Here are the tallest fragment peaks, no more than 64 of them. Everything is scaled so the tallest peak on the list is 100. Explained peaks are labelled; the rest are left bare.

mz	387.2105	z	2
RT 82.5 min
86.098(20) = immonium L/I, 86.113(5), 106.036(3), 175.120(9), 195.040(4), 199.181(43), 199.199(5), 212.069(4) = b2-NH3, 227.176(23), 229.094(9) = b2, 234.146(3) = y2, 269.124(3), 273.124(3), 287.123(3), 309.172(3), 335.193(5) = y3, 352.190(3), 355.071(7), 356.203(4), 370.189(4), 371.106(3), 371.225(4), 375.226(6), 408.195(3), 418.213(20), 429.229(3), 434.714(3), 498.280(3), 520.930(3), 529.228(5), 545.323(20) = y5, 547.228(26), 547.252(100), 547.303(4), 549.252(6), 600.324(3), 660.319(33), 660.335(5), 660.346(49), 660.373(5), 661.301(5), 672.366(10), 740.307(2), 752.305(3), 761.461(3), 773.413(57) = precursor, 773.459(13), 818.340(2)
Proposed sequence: NNPLTSK
Match confidence: 65%
Neutral mass: 772.406 Da

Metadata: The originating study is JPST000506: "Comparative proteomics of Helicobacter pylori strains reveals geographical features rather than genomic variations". Recorded for this sample: organism: Helicobacter pylori. Digestion: trypsin.